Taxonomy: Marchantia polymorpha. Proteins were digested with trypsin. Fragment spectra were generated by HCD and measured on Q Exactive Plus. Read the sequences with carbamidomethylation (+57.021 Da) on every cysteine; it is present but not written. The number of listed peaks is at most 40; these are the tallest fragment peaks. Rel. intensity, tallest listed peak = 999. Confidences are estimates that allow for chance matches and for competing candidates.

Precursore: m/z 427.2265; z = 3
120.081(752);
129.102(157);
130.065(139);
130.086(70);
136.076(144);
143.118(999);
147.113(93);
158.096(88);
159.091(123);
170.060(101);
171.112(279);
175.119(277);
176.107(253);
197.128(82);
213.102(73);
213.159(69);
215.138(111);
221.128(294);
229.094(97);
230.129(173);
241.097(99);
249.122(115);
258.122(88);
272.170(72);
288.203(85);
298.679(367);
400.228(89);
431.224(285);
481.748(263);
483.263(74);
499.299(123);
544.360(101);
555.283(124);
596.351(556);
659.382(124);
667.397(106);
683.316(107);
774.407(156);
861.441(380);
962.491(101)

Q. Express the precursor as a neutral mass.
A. 1278.658 Da, obtained as 3 × (m/z − 1.00728).

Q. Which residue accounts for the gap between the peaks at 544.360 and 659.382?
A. The match is aspartate (D): gap 115.022, residue mass 115.027.

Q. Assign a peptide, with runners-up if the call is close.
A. AVFTSDDQLKR, very strong

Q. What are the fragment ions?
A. {"143.118": "a2", "120.081": "imm(F)", "861.441": "y7", "221.128": "int. FT-CO", "431.224": "y7²⁺", "171.112": "b2", "175.119": "y1", "481.748": "y8²⁺", "774.407": "y6", "659.382": "y5", "555.283": "y9²⁺", "249.122": "int. FT", "544.360": "y4", "962.491": "y8"}